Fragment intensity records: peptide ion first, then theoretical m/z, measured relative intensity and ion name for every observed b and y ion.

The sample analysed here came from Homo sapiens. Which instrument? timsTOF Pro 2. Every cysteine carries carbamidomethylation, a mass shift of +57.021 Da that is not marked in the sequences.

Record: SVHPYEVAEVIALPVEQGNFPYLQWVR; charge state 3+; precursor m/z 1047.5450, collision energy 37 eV
#1 1341.1841; 57.5 <b24++>
#2 1222.6367; 35.6 <y9>
#3 1090.5548; 40.2 <b20++>
#4 1017.0206; 67.8 <b19++>
#5 961.5254; 100.0 <y7>
#6 867.4590; 62.1 <b16++>
#7 866.9439; 71.2 <y14++>
#8 704.8772; 60.9 <b13++>
#9 648.3351; 63.2 <b12++>

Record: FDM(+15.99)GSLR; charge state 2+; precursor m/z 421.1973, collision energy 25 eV
#1 694.3188; 96.7 <y6>
#2 667.2756; 53.3 <b6>
#3 554.1915; 23.9 <b5>
#4 467.1595; 85.9 <b4>
#5 288.2030; 100.0 <y2>

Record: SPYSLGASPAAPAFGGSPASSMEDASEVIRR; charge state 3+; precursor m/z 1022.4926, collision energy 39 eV
#1 1259.6031; 50.7 <y26++>
#2 1195.5739; 100.0 <y24++>
#3 1152.0579; 60.3 <y23++>
#4 1032.4944; 63.0 <y20++>
#5 948.4495; 83.5 <y18++>
#6 763.3621; 30.1 <b8>
#7 676.3301; 28.8 <b7>
#8 548.2715; 58.9 <b5>
#9 348.1554; 64.4 <b3>